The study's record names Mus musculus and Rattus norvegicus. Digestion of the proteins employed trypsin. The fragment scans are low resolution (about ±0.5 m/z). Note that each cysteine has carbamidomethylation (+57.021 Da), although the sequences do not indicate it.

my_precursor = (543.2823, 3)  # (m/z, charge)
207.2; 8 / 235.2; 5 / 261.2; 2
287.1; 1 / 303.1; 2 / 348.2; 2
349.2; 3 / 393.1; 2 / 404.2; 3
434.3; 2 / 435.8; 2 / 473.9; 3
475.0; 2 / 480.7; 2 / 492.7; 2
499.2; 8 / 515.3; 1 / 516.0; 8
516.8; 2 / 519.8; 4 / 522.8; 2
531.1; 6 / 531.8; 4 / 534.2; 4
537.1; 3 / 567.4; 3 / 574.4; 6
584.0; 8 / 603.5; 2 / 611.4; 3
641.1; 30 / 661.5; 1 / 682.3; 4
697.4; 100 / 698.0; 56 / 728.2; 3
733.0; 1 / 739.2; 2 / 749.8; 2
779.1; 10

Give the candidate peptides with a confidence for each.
{"AYLNAVEKGDYASVK": "99%"}

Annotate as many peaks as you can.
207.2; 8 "a(2)" / 235.2; 5 "b(2)" / 261.2; 2 "none"
287.1; 1 "none" / 303.1; 2 "none" / 348.2; 2 "b(3)"
349.2; 3 "none" / 393.1; 2 "none" / 404.2; 3 "y(4)"
434.3; 2 "none" / 435.8; 2 "none" / 473.9; 3 "b(9)++"
475.0; 2 "none" / 480.7; 2 "none" / 492.7; 2 "none"
499.2; 8 "none" / 515.3; 1 "none" / 516.0; 8 "none"
516.8; 2 "none" / 519.8; 4 "none" / 522.8; 2 "none"
531.1; 6 "none" / 531.8; 4 "none" / 534.2; 4 "none"
537.1; 3 "none" / 567.4; 3 "y(5)" / 574.4; 6 "none"
584.0; 8 "y(11)++" / 603.5; 2 "none" / 611.4; 3 "none"
641.1; 30 "y(12)++" / 661.5; 1 "none" / 682.3; 4 "y(6)"
697.4; 100 "y(13)++" / 698.0; 56 "none" / 728.2; 3 "none"
733.0; 1 "none" / 739.2; 2 "none" / 749.8; 2 "none"
779.1; 10 "y(14)++"

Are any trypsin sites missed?
Cleavage did not occur after K8; the total is 1.

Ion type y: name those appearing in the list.
y4, y5, y6, y11, y12, y13 and y14.

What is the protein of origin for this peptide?
Short transient receptor potential channel 4 (Trpc4, Q9QUQ5, Mus musculus), residues 35 to 49 (shared; other genes: 1).

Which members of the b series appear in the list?
b2, b3 and b9.